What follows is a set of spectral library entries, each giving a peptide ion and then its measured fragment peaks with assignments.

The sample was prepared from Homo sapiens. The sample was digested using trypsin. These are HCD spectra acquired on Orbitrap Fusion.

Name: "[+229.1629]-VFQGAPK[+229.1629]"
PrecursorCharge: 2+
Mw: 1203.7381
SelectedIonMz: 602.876
mass: [120.0805, 136.0752, 141.0657, 159.0759, 159.0916, 171.0913, 173.1492, 175.1190, 175.1563, 176.1597, 186.1528, 187.0706, 188.1593, 198.0865, 226.2700, 229.1678, 230.1696, 248.1805, 259.7627, 301.1288, 301.2430, 302.0989, 315.2617, 316.2057, 317.2012, 318.2095, 328.1699, 328.5542, 329.2376, 333.1547, 335.3370, 337.1789, 343.2543, 344.2123, 345.1959, 371.7234, 376.2747, 379.7390, 404.6973, 413.7096, 416.2445, 472.2724, 473.2469, 473.3281, 475.3440, 476.3101, 489.2491, 493.8030, 543.3350, 544.3600, 546.3096, 585.3207, 586.3134, 587.3011, 590.3714, 591.3670, 612.3428, 638.3032, 645.3419, 655.3349, 656.3246, 661.3893, 673.3411, 685.3555, 704.4251, 712.4249, 719.4180, 729.4412, 732.4260, 776.4362, 830.4305, 843.4256, 847.4827, 871.4246, 876.5109, 900.4662, 928.4478, 934.4896, 975.5712, 1031.5901, 1046.5845, 1047.6151, 1048.6046, 1050.6063]
relInt: [4, 4, 2, 5, 8, 33, 5, 14, 6, 6, 4, 5, 6, 3, 16, 3, 100, 21, 2, 3, 23, 2, 3, 5, 3, 2, 3, 2, 30, 4, 2, 2, 3, 10, 3, 2, 55, 9, 4, 4, 3, 7, 3, 58, 19, 9, 4, 2, 4, 5, 3, 2, 14, 4, 15, 4, 3, 3, 5, 9, 3, 13, 13, 3, 8, 5, 5, 7, 18, 6, 4, 4, 2, 4, 16, 2, 4, 3, 3, 3, 6, 21, 17, 12]
ann: ["F immonium", null, null, null, null, null, null, null, null, null, null, null, null, null, null, null, "intact tag", null, null, null, "a1", null, null, null, null, null, null, null, "b1", "internal FQG", null, null, null, null, null, null, "y1", null, null, null, null, null, null, "y2", null, "b2", null, null, null, "y3", null, null, null, null, null, null, null, null, null, null, null, "b4", null, null, "a5", "y5-NH3", null, "y5", "b5", null, null, null, null, null, "y6", null, null, null, null, null, null, null, null, null]
Estimated probability: 0.95

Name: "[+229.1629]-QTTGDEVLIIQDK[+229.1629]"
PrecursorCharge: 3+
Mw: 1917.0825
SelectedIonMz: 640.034
mass: [120.0806, 123.5660, 136.0752, 157.1332, 171.0915, 173.1492, 175.1193, 175.1564, 186.1522, 187.9140, 188.1592, 199.1800, 226.2598, 226.2899, 227.1755, 229.1660, 230.1698, 245.0775, 248.1782, 274.3969, 300.2418, 301.1790, 301.2017, 301.2433, 301.6751, 302.0981, 310.1838, 328.2560, 329.2379, 330.2340, 345.1970, 358.2280, 363.1805, 366.6852, 375.2752, 376.2751, 408.2743, 414.3269, 431.2101, 442.3222, 443.3313, 459.2800, 473.2935, 480.7451, 489.3590, 491.3010, 524.3494, 560.3242, 577.3925, 584.3201, 601.3487, 602.3346, 604.3904, 605.3884, 617.3423, 619.3594, 620.3703, 659.4440, 675.4217, 728.3762, 732.4385, 791.4487, 815.5167, 833.4235, 838.4874, 845.5323, 861.4147, 904.5237, 922.5484, 932.4901, 933.5079, 951.5698, 960.4840, 1046.5834, 1050.6394, 1073.5663, 1104.6526, 1105.6672, 1121.6595, 1122.6715, 1186.6609]
relInt: [5, 2, 3, 3, 4, 8, 3, 7, 3, 3, 7, 11, 16, 6, 5, 2, 100, 4, 4, 2, 3, 6, 3, 30, 2, 3, 3, 4, 52, 3, 3, 12, 2, 3, 4, 76, 3, 3, 5, 26, 4, 7, 3, 3, 53, 45, 5, 6, 4, 3, 6, 15, 12, 21, 7, 50, 12, 3, 23, 3, 32, 46, 3, 6, 22, 13, 96, 7, 3, 8, 5, 33, 75, 3, 10, 33, 3, 4, 13, 29, 4]
ann: [null, null, null, null, null, null, null, null, null, null, null, "internal LI-CO", null, null, "internal LI", null, "intact tag", "internal DE", null, null, null, "y3-H2O++", null, null, "y3-NH3++", "internal GDE", "y3++", null, null, "a1", null, "b1", null, null, null, "y1", null, null, null, null, null, "b2", "y2-H2O", null, null, "y2", null, "b3", null, null, "y3-H2O", "y3-NH3", null, null, "b4", "y3", null, null, null, null, "y4", null, null, "a6", null, "y5", "b6", null, null, "a7", null, null, "b7", null, null, "b8", null, null, null, null, "b9"]
Estimated probability: 0.99

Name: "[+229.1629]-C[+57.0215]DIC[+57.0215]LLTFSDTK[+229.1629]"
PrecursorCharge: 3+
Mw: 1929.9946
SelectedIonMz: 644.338
mass: [120.0801, 133.0421, 136.0753, 158.1304, 173.1489, 175.1561, 176.1589, 183.1122, 183.1474, 186.1532, 187.2849, 188.1588, 197.1266, 199.0699, 199.1799, 207.1118, 215.1385, 221.1277, 226.2551, 226.2875, 229.1165, 229.1553, 230.1694, 248.1796, 295.6615, 297.3747, 309.6595, 315.2579, 330.2712, 342.2650, 343.2527, 344.1683, 344.6744, 358.1600, 359.2493, 375.2697, 376.2741, 426.2908, 433.3081, 456.3373, 463.3061, 474.3377, 475.3419, 477.3230, 489.3553, 505.2286, 519.2625, 520.7521, 532.2622, 532.3629, 540.3073, 545.7957, 547.3362, 565.8464, 571.3627, 588.4307, 589.8376, 592.3484, 612.4272, 618.3080, 628.3748, 635.4130, 661.3655, 672.4124, 673.4037, 679.3793, 687.3283, 688.3474, 692.0739, 699.4756, 700.4003, 716.4239, 717.4696, 720.8905, 745.3923, 778.3398, 780.3345, 785.4919, 786.4519, 813.4892, 815.4802, 826.4590, 832.4960, 863.4142, 884.5621, 891.4236, 912.5600, 927.5055, 930.5858, 931.5621, 945.5806, 1004.5041, 1058.6733, 1112.6996, 1113.6864, 1115.6929, 1129.7057, 1130.7013, 1135.7030, 1675.0416]
relInt: [29, 10, 3, 3, 6, 6, 9, 2, 2, 3, 2, 5, 2, 2, 2, 2, 2, 5, 6, 6, 2, 5, 100, 4, 6, 2, 2, 31, 2, 2, 41, 2, 2, 4, 2, 2, 68, 2, 2, 13, 2, 3, 23, 14, 2, 10, 2, 2, 2, 3, 3, 2, 2, 2, 39, 12, 2, 7, 17, 12, 3, 4, 2, 6, 2, 14, 9, 4, 2, 8, 25, 2, 29, 7, 2, 22, 3, 5, 2, 26, 2, 4, 18, 3, 3, 13, 19, 5, 3, 2, 32, 4, 10, 5, 5, 3, 17, 45, 3, 2]
ann: ["F immonium", "C(cam) immonium", null, null, null, null, null, null, null, null, null, null, null, null, null, null, null, null, null, null, null, null, "intact tag", null, null, null, null, null, null, null, null, null, null, null, "y1-NH3", null, "y1", null, null, null, null, null, null, "y2", null, "b2", null, null, null, null, null, null, null, null, null, null, null, "y3", null, "b3", null, null, "y4-H2O", null, null, "y4", null, null, null, null, null, null, null, null, null, "b4", null, null, null, null, null, "y5", null, null, null, "b5", null, "y6", null, null, null, "b6", null, null, null, null, null, null, null, null]
Estimated probability: 0.99

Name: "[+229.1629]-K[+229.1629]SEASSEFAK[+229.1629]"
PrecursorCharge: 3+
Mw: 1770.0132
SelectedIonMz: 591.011
mass: [120.0804, 132.6936, 141.5706, 171.1982, 176.1600, 188.1581, 213.0668, 220.1503, 226.2701, 230.1702, 248.1804, 280.2213, 294.2153, 323.7362, 337.7344, 376.2774, 388.2578, 402.2526, 423.7732, 429.3029, 437.2828, 437.7714, 447.3119, 467.2908, 478.8138, 481.2879, 510.8083, 524.8013, 525.8143, 575.3281, 585.0056, 587.4253, 589.3221, 594.3773, 654.3560, 662.8582, 698.3788, 712.3204, 723.4210, 771.4268, 798.4385, 800.4341, 803.4927, 806.9474, 807.4504, 811.4491, 854.5460, 874.5242, 897.4887, 968.5095, 1177.6353, 1184.6058, 1324.7057, 1456.7781, 1457.7615, 1460.7736, 1566.6208]
relInt: [18, 7, 8, 7, 7, 8, 8, 9, 59, 84, 15, 16, 12, 9, 9, 51, 38, 49, 27, 10, 8, 18, 50, 21, 13, 33, 22, 36, 9, 30, 19, 15, 59, 45, 11, 26, 12, 9, 15, 14, 10, 11, 9, 30, 100, 9, 8, 10, 19, 10, 20, 17, 11, 21, 17, 10, 9]
ann: ["F immonium", null, null, null, null, null, null, null, null, "intact tag", null, null, "b1++", null, "b2++", "y1", null, "b3++", null, "y2-H2O", null, "b4++", "y2", null, null, "b5++", null, "b6++", null, null, "precursor-H2O+++", "b1", "b7++", "y3", "b8-NH3++", "b8++", "b9++", null, "y4", null, null, null, "b3", null, null, null, null, "b4", "y6", "y7", "b7", "y9", "b8", null, null, null, null]
Estimated probability: 0.99

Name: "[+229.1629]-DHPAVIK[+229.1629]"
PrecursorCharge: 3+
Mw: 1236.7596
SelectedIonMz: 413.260
mass: [141.1021, 169.0969, 226.2605, 226.2898, 227.6334, 230.1703, 241.6304, 268.1644, 273.2122, 290.1574, 311.6780, 325.6765, 345.1954, 376.2750, 454.2597, 482.2553, 489.3586, 495.4851, 588.4276, 589.4218, 659.4628]
relInt: [21, 27, 23, 10, 19, 15, 12, 7, 9, 15, 27, 19, 58, 52, 32, 100, 53, 6, 36, 7, 24]
ann: ["internal PA-CO", "internal PA", null, null, null, "intact tag", "b2++", "internal PAV", null, "b3++", null, "b4++", "b1", "y1", "a2", "b2", "y2", null, "y3", null, "y4"]
Estimated probability: 0.99

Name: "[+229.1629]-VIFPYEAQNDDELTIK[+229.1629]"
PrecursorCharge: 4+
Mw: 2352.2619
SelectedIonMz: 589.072
mass: [120.0804, 132.0647, 136.0752, 169.1339, 173.1281, 175.1189, 181.0598, 181.0964, 183.0767, 183.1493, 187.1441, 198.0874, 199.1073, 200.1027, 201.1235, 212.1028, 215.1394, 216.0985, 217.1342, 226.0819, 226.2556, 226.2862, 229.1213, 230.0784, 230.1694, 230.1962, 233.1283, 241.0829, 243.1095, 248.1788, 257.1660, 261.1241, 289.1613, 301.2445, 313.1124, 318.1477, 323.1335, 329.2377, 330.1403, 336.1513, 343.2556, 343.7270, 345.1031, 345.1950, 376.2745, 390.1665, 414.3296, 418.2039, 429.1702, 442.2491, 442.3198, 455.1516, 457.2949, 472.2987, 475.3450, 489.3590, 490.3713, 502.2551, 511.7743, 513.3212, 521.2898, 529.3397, 540.3116, 541.3161, 547.3395, 561.3939, 611.3145, 628.3389, 641.4169, 642.4205, 660.4260, 674.3547, 676.3914, 685.2646, 690.3664, 692.3856, 703.4940, 704.3776, 729.4064, 773.4282, 775.4270, 777.4420, 787.4226, 791.4396, 805.4318, 821.5125, 829.4333, 836.4380, 849.5035, 850.5176, 872.4650, 901.4890, 937.4911, 965.4757, 978.5535, 986.5088, 1021.5312, 1030.5164, 1039.5364, 1049.5875]
relInt: [88, 3, 47, 3, 8, 11, 5, 4, 6, 6, 13, 4, 6, 6, 7, 4, 5, 12, 11, 8, 11, 10, 5, 7, 46, 4, 11, 6, 5, 3, 5, 3, 14, 11, 5, 7, 4, 31, 3, 4, 6, 9, 5, 18, 100, 11, 8, 6, 3, 11, 59, 5, 4, 4, 5, 41, 6, 5, 4, 13, 3, 4, 4, 42, 19, 14, 6, 69, 4, 5, 5, 28, 5, 4, 4, 9, 5, 20, 4, 11, 4, 4, 13, 6, 13, 8, 5, 5, 16, 9, 17, 4, 6, 20, 18, 6, 8, 6, 4, 6]
ann: ["F immonium", null, "Y immonium", null, null, null, null, null, null, null, null, null, null, null, null, null, null, null, null, null, null, null, null, null, "intact tag", null, null, null, null, null, null, null, null, "a1", null, null, null, "b1", null, null, null, null, "internal NDD", null, "y1", "internal PYE", "a2", null, "internal AQND", null, "b2", null, null, null, null, "y2", null, null, null, null, null, null, null, null, null, "a3", null, null, null, null, null, null, null, null, null, null, "y4", null, null, null, null, null, null, null, null, "a5", null, null, "b5", null, null, null, null, null, "b6", null, null, null, null, "b7"]
Estimated probability: 0.99